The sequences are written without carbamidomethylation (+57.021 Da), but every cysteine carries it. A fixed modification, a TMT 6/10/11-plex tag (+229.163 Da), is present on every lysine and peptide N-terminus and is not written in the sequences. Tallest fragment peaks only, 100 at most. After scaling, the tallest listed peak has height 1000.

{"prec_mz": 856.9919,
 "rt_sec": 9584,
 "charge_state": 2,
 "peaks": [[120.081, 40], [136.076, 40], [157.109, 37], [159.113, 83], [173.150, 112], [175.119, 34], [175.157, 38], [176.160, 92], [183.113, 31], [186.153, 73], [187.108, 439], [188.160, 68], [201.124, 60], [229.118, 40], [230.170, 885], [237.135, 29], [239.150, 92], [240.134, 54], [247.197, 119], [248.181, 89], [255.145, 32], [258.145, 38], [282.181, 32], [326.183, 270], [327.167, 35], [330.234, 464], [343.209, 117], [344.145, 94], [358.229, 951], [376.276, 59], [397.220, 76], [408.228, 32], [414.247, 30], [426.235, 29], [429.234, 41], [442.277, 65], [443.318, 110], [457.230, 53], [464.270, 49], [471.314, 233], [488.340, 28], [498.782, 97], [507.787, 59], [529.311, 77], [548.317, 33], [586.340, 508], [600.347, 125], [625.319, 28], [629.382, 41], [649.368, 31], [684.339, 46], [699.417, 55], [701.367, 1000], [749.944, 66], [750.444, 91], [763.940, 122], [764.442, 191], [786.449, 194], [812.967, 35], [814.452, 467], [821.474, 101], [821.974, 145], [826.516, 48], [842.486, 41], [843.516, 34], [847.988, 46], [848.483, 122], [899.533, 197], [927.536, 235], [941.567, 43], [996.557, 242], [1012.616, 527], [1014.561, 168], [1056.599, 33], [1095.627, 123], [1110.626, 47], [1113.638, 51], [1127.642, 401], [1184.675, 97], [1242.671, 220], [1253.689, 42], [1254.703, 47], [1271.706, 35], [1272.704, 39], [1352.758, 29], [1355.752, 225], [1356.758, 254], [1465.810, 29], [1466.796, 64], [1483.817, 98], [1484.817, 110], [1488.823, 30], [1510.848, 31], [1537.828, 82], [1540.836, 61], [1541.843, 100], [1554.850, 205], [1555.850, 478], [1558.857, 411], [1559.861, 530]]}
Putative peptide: ELNLDVSLQLPSR (favoured); or ELNLDVSIQLPSR (outside chance)
Mass alone cannot separate the I and L versions.
Observed mass: 1711.969 Da
Labelled peaks, taking the likeliest candidate:
157.109 y1-H2O
175.119 y1
230.170 whole tag
498.782 y9-H2O²⁺
507.787 y9²⁺
586.340 b3
600.347 y5
814.452 b5
847.988 prec-H2O²⁺
848.483 prec-NH3²⁺
899.533 y8
996.557 y9-H2O
1014.561 y9
1095.627 b8-H2O
1110.626 y10-NH3
1113.638 b8
1127.642 y10

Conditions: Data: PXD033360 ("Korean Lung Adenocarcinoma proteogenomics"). Sample organism: Homo sapiens. Sample conditions: material: lung tissue; clinical group: never-smoker lung adenocarcinoma without EGFR or ALK alteration; extract: tryptic peptides, high-pH reversed-phase fraction, global proteome; fraction: 6. The digest was prepared with trypsin. Run on Q Exactive, fragmented with HCD.